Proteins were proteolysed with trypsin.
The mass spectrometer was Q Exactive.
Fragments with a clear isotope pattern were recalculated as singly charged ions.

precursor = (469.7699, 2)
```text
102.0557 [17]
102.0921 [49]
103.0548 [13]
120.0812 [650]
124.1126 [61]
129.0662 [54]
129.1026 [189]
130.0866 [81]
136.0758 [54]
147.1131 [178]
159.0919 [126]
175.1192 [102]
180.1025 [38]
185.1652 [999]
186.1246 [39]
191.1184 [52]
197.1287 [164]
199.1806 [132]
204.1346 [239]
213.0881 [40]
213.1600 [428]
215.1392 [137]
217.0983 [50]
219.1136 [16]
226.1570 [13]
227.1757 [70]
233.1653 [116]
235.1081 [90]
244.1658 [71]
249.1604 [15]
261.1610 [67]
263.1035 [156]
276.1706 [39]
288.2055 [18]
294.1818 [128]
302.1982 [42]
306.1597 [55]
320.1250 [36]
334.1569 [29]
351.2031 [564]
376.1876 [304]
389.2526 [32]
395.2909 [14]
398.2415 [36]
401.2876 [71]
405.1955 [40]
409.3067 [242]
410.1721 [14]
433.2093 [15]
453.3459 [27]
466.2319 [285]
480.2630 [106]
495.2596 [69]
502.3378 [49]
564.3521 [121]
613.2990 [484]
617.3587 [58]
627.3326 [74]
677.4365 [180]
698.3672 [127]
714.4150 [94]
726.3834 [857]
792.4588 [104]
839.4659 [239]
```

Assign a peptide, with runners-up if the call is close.
VLLFDFGK [very high]

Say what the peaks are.
147.1131 (y(1)), 204.1346 (y(2)), 351.2031 (y(3)), 466.2319 (y(4)), 613.2990 (y(5)), 726.3834 (y(6)), 839.4659 (y(7)), 213.1600 (b(2)), 129.1026 (y(1)-H2O), 130.0866 (y(1)-NH3), 186.1246 (y(2)-H2O), 185.1652 (a(2)), 199.1806 (int LL-CO), 227.1757 (int LL), 233.1653 (int LF-CO), 235.1081 (int FD-CO), 261.1610 (int LF), 263.1035 (int FD), 320.1250 (int DFG), 376.1876 (int LFD), 410.1721 (int FDF), 120.0812 (imm F)